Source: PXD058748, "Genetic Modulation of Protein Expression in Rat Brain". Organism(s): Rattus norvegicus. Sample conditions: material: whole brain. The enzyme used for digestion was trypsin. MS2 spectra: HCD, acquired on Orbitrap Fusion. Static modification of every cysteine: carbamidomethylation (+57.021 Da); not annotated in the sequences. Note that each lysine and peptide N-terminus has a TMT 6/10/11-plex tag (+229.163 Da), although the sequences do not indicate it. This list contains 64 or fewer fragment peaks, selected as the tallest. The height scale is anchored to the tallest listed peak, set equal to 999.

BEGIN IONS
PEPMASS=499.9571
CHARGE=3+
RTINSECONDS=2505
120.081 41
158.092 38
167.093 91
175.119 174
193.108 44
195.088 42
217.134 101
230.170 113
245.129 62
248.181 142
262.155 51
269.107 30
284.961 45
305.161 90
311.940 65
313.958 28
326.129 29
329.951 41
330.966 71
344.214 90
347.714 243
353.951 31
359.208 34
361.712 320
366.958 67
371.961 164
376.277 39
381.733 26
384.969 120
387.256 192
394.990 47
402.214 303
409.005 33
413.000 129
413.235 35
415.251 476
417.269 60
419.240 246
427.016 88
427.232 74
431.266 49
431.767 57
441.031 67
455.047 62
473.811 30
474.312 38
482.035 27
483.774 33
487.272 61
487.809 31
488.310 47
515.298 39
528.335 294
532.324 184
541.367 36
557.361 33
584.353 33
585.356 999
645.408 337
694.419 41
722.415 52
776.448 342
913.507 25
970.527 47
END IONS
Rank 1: GGAIGHMLLPFR
Assignment confidence: high, 99%
Modifications: only the fixed ones
Matched intensity: 70%
Bond coverage: 9 of 11
Stretches of unproven order: G1-G2, P10-F11
Annotation: 120.08 Imm-F; 158.09 y1-NH3; 167.09 internal GH-CO; 175.12 y1; 195.09 internal GH; 217.13 internal PF-CO; 230.17 intact tag; 245.13 internal PF; 269.11 internal HM; 305.16 y2-NH3; 326.13 internal GHM; 344.21 b2; 361.71 b6^2; 387.26 a3; 402.21 y3-NH3; 415.25 b3; 419.24 y3; 427.23 b7^2; 483.77 b8^2; 515.30 y4-NH3; 528.34 b4; 532.32 y4; 557.36 a5; 585.36 b5; 645.41 y5; 694.42 a6; 722.42 b6; 776.45 y6; 913.51 y7; 970.53 y8